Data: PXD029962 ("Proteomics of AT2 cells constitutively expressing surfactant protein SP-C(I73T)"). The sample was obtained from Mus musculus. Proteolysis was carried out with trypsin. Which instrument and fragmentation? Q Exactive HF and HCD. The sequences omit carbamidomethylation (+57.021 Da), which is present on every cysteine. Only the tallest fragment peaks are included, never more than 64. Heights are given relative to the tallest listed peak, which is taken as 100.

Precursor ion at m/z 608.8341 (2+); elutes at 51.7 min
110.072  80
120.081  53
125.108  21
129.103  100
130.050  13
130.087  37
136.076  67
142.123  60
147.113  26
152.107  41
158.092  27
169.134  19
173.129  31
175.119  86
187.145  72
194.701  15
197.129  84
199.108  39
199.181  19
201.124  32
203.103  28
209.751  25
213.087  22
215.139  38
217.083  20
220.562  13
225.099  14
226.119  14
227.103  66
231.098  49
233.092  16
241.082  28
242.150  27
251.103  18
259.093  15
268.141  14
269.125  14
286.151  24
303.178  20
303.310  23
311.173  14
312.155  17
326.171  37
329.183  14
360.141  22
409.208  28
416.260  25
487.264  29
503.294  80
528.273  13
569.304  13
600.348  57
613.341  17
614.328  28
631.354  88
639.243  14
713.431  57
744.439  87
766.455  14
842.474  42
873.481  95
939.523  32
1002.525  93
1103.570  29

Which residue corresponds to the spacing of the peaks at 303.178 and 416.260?
Gap 113.082: leucine or isoleucine (L/I), residue mass 113.084.

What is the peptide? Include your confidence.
{"LTEELQSLQR": 0.99}

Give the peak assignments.
873.481: y7, 1002.525: y8, 631.354: y5, 744.439: y6, 175.119: y1, 197.129: b2-18, 503.294: y4, 187.145: a2, 215.139: b2, 326.171: b3-18, 1103.570: y9, 614.328: y5-17, 158.092: y1-17, 416.260: y3, 286.151: y2-17, 360.141: int TEE, 303.178: y2, 613.341: y5-18, 311.173: int LQS-18, 329.183: int LQS
Another precursor seems to contribute: YDPEIIQSPR (2+, m/z 609.32): 487.264: y4, 600.348: y5, 713.431: y6, 842.474: y7, 939.523: y8